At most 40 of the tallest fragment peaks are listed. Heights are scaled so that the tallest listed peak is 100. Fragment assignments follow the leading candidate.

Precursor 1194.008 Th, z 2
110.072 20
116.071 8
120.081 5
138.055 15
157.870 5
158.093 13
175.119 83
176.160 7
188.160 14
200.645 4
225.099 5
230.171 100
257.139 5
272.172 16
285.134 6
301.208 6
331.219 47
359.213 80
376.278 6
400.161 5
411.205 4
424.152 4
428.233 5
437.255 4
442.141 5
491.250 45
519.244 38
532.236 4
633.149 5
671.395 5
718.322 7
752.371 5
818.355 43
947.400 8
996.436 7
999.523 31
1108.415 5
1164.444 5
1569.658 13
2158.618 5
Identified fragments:
- 110.072: immonium H
- 120.081: immonium F
- 158.093: y1-NH3+
- 175.119: y1+
- 225.099: SH internal
- 230.171: cleaved tag
- 257.139: HF-CO internal
- 285.134: HF internal
- 331.219: a1+
- 359.213: b1+
- 400.161: HFD internal
- 491.250: a2+
- 519.244: b2+
- 718.322: y6+
- 818.355: b5+
- 947.400: b6+
- 996.436: y8+
- 1164.444: b8+
- 1569.658: y14+
Best candidate: [TMT6plex]-EC[Carbamidomethyl]PSDEC[Carbamidomethyl]GAGVFMGSHFDR 90%
Modified residues: a TMT 6/10/11-plex tag on the N-terminus, carbamidomethylation on C2 and carbamidomethylation on C7
Elemental formula: C96[13C]4H148N27[15N]O34S3
Monoisotopic mass: 2385.9979 Da
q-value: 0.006
Protein: Ubiquitin-ribosomal protein eS31 fusion protein (Rps27a, P62983)
Position in protein: 120-138
Protein's organism: Mus musculus
Precursor neutral mass: 2386.001 Da
Order not shown by the fragments: P3-D5, C7-G8, A9-V11, F12-M13, G14-D18

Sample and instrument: Material from Mus musculus was analysed. Sample conditions: strain: C57BL/6 background; material: tibialis anterior muscle; health: mixed: healthy and Duchenne muscular dystrophy models; time: 16 weeks of age; multiplexed genotypes: wild type, mdx, mdx52 (3 mice each); fraction: IEF fraction 32. Digested with trypsin. Instrument: Q Exactive, HCD.